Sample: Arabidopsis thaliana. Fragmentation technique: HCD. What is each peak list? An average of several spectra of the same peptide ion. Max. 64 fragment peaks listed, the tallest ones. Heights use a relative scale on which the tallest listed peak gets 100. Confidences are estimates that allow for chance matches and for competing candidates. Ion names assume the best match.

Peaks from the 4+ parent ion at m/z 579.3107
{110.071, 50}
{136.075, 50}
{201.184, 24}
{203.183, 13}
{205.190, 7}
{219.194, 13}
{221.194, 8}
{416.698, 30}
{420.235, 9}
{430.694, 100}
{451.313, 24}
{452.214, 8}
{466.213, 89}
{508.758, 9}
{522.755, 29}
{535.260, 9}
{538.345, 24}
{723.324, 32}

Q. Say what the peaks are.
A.
m/z 451.313: y1
m/z 538.345: y2
m/z 420.235: b1
m/z 535.260: b2
m/z 723.324: b4
m/z 430.694: b5²⁺
m/z 466.213: b6²⁺
m/z 522.755: b7²⁺
m/z 110.071: immonium H
m/z 136.075: immonium Y

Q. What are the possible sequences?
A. [iTRAQ8plex]-DN[Deamidated]GMHALIIYDDLSK[iTRAQ8plex]
Conf.: 99%
Next best: none found

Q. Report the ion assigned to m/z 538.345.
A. m/z 538.345 represents y2, namely the last 2 residues (SK), charge 1+.